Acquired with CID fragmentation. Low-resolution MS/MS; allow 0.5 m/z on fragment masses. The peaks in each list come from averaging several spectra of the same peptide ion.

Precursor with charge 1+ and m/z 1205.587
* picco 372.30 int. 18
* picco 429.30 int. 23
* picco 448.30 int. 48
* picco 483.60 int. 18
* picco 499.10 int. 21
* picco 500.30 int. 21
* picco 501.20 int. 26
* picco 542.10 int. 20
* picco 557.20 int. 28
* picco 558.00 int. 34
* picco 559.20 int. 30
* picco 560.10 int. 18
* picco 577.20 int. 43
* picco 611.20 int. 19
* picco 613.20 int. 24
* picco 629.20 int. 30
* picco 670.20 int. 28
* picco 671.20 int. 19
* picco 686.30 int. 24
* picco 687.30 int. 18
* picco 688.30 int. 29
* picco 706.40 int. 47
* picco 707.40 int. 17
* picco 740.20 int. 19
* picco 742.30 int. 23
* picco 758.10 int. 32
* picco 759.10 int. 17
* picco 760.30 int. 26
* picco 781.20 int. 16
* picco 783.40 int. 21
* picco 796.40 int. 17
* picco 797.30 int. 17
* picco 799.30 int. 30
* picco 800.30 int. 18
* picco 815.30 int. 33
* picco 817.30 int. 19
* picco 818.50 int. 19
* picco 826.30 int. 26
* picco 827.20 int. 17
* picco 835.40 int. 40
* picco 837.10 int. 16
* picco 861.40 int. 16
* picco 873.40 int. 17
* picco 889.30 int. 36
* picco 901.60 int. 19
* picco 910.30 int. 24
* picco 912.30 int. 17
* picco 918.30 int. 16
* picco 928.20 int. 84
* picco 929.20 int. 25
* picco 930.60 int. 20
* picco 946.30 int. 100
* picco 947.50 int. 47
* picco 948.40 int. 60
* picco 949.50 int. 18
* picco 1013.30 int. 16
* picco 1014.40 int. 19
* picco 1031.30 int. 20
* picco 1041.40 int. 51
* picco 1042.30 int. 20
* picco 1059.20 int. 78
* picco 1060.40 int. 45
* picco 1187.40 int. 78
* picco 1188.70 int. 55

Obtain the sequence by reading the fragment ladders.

Precursor record: m/z 1205.587 | charge 1+ | neutral mass 1204.580 Da.

Start at 19.018 (water plus a proton) and follow the y series from the C-terminus:
y 448.30: +429.28 = a stretch of undetermined residues
y 577.20: +128.90 = E
y 706.40: +129.20 = E
y 835.40: +129.00 = E
y 948.40: +113.00 = L/I
Gap from the last y ion to MH+: 257.19 = a gap that could be A + W, or E + K/Q, or R + T

b ions read from the N-terminal end; the starting point is a proton (1.007):
b 500.30: +499.29 = a stretch of undetermined residues
b 629.20: +128.90 = E
b 758.10: +128.90 = E
b 889.30: +131.20 = M
b 946.30: +57.00 = G
b 1059.20: +112.90 = L/I
MH+ - H2O - last b ion: 128.38 = K/Q

Putting the steps together: [257.19]LEEEMGL(K/Q). This is not a full sequence. L = Leu or Ile.

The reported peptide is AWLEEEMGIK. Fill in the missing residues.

The gap of 257.19 is AW, calculated 257.116.
Calculated mass 1204.580 Da; observed 1204.580 Da.

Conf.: near certain
Explained peaks:
mz,ion
448.30,y4
577.20,y5
706.40,y6
835.40,y7
948.40,y8
500.30,b4
629.20,b5
758.10,b6
889.30,b7
946.30,b8
1059.20,b9
688.30,y6-H2O
817.30,y7-H2O
611.20,b5-H2O
740.20,b6-H2O
928.20,b8-H2O
1041.40,b9-H2O
861.40,a7
918.30,a8
1187.40,prec-H2O
707.40,y6+i
759.10,b6+i
929.20,b8-H2O+i
949.50,y8+i
1042.30,b9-H2O+i